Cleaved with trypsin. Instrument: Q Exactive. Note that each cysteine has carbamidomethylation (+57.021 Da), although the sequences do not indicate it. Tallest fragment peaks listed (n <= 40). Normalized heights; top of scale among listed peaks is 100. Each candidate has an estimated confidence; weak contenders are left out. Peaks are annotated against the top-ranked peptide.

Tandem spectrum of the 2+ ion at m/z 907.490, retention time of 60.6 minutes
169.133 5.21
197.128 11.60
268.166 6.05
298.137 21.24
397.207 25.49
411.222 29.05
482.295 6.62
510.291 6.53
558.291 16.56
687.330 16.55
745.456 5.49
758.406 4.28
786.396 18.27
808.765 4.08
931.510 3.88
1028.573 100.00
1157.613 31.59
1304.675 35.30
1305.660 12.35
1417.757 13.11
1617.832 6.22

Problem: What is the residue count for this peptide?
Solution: Length: 17 residues.

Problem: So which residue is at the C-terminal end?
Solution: R, that is, arginine.

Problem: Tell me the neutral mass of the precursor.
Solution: That works out to 1812.965 Da: (m/z − 1.00728) × 2.

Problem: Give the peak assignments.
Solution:
a(2) 169.13
b(2) 197.13
b(3) 268.17
int. PAE 298.14
b(4) 397.21
int. PAEL 411.22
a(5) 482.30
b(5) 510.29
int. PAELF 558.29
int. PAELFE 687.33
y(7) 745.46
a(7) 758.41
b(7) 786.40
y(9) 931.51
y(10) 1028.57
y(11) 1157.61
y(12) 1304.68
y(13) 1417.76
y(15) 1617.83

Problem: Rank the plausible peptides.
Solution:
  VPAELFEPGEALVSVTR 0.99

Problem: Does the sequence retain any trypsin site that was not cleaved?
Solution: No missed cleavages.